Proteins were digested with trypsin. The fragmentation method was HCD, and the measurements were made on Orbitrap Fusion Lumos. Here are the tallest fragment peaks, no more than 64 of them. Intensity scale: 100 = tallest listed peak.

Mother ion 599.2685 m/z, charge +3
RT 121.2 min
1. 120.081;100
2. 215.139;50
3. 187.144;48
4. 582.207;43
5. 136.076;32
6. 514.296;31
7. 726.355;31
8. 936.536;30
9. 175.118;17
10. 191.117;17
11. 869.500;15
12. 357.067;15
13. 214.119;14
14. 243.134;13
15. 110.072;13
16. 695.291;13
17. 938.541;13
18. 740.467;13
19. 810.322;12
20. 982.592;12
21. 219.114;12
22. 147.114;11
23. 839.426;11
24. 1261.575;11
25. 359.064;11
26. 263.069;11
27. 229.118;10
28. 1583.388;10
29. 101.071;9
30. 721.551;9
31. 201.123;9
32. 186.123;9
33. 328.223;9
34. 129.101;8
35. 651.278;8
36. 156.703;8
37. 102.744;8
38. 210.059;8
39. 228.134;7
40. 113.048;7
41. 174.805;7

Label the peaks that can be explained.
110.07 -> H immonium, 120.08 -> F immonium, 175.12 -> y1, 201.12 -> a2, 229.12 -> b2, 582.21 -> y4, 695.29 -> y5, 726.36 -> b6, 810.32 -> y6, 839.43 -> b7

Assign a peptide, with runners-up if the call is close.
DLVHNFLM[Oxidation]DLC[Carbamidomethyl]C[Carbamidomethyl]SR - 99%

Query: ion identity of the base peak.
The ion F immonium accounts for m/z 120.081: the immonium ion of phenylalanine.

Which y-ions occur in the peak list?
y1, y4, y5 and y6.

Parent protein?
Nucleolar pre-ribosomal-associated protein 1 (Urb1, Q571H0), residues 305 to 318.

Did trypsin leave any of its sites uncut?
No site was missed.